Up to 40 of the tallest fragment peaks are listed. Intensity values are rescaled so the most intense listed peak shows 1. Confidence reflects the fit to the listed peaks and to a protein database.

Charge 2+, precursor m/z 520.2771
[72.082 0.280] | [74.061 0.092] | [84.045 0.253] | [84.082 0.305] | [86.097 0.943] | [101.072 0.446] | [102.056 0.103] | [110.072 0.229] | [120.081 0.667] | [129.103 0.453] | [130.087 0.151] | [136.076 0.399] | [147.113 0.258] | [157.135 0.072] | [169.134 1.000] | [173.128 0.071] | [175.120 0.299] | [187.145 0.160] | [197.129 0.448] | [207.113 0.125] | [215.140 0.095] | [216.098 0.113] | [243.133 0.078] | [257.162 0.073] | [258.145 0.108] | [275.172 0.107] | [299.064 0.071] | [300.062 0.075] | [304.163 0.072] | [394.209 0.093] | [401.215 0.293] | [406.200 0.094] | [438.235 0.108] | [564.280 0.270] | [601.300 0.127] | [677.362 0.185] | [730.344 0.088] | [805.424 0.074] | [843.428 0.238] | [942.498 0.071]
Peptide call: PVLEYYQK
Posterior probability: 0.99
Mods: none | Molecular formula: C50H74N10O14 | Calculated monoisotopic mass: 1038.5386 Da | Error: +1.0 ppm | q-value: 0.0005
Explained peaks: 72.082 = imm. V, 84.045 = imm. E-H2O, 84.082 = imm. K-NH3, 86.097 = imm. L/I, 101.072 = imm. Q, 102.056 = imm. E, 129.103 = y1-H2O, 130.087 = y1-NH3, 136.076 = imm. Y, 147.113 = y1, 169.134 = a2, 197.129 = b2, 215.140 = int LE-CO, 243.133 = int LE, 257.162 = y2-H2O, 258.145 = y2-NH3, 275.172 = y2, 406.200 = int LEY, 438.235 = y3, 601.300 = y4, 730.344 = y5, 843.428 = y6, 942.498 = y7

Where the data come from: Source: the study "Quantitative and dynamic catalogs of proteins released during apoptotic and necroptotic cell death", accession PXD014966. In terms of species, the sample is from Homo sapiens. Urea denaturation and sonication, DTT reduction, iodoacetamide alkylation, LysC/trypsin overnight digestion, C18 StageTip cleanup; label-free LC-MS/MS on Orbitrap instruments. The sample: time: 1 h; method: label-free. enzyme=trypsin. Fragmentation by HCD.